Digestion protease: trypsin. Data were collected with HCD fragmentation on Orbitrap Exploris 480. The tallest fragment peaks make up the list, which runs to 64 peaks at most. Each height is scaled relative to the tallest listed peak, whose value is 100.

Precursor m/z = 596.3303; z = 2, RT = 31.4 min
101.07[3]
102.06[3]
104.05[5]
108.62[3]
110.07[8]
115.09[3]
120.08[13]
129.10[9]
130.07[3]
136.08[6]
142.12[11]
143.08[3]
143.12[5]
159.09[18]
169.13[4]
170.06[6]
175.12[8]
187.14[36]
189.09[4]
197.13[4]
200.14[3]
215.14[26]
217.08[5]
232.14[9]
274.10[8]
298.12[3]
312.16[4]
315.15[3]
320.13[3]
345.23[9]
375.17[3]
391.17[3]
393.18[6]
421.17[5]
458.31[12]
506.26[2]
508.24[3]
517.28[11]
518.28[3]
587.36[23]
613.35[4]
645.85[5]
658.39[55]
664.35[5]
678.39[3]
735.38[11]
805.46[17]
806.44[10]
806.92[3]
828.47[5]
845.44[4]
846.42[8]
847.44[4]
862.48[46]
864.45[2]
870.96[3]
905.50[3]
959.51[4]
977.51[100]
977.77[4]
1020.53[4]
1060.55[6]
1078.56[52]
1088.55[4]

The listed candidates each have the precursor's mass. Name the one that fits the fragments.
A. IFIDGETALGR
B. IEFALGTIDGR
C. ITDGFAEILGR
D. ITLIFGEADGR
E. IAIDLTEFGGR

Answer: C
Per candidate, the matched b and y ions number 4 for A, 3 for B, 11 for C, 5 for D and 3 for E.

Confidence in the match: 90%
Annotation:
* 977.51 = y9
* 658.39 = y6
* 1078.56 = y10
* 862.48 = y8
* 187.14 = a2
* 215.14 = b2
* 587.36 = y5
* 805.46 = y7
* 120.08 = immonium F
* 458.31 = y4
* 345.23 = y3
* 232.14 = y2
* 175.12 = y1
* 274.10 = TDG internal
* 1060.55 = y10-H2O
* 217.08 = TD internal
* 421.17 = TDGF internal
* 959.51 = y9-H2O
* 197.13 = b2-H2O
* 312.16 = b3-H2O
* 189.09 = TD-CO internal
* 102.06 = immonium E
* 320.13 = DGF internal